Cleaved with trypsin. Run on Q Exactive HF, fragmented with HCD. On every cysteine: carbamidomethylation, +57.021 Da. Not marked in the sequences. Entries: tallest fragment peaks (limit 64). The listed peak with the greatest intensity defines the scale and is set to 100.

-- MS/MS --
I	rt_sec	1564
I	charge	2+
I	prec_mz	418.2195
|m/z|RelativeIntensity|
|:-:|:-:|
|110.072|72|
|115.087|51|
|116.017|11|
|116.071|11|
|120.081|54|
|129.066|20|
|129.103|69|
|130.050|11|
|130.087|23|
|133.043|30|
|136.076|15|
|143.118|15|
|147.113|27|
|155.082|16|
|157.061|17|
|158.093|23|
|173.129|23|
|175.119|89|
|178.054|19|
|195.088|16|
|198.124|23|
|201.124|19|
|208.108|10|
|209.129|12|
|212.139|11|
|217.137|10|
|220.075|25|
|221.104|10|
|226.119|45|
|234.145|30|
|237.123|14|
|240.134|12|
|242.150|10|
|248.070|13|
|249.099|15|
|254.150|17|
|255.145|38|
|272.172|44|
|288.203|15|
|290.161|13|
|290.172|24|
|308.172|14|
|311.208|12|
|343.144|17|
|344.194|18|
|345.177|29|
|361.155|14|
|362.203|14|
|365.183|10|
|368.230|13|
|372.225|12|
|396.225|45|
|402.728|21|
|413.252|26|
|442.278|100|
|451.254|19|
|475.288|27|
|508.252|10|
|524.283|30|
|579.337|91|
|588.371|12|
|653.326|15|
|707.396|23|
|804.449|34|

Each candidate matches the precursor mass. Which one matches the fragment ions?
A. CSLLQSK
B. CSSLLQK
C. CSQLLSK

Choice A, CSLLQSK.

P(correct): 90%
Peak identities:
y1: 147.11
y2: 234.15
y3: 362.20
y4: 475.29
y5: 588.37
b2: 248.07
b3: 361.16
y1-H2O: 129.10
y1-NH3: 130.09
y3-H2O: 344.19
y3-NH3: 345.18
b3-H2O: 343.14
a1: 133.04
a2: 220.08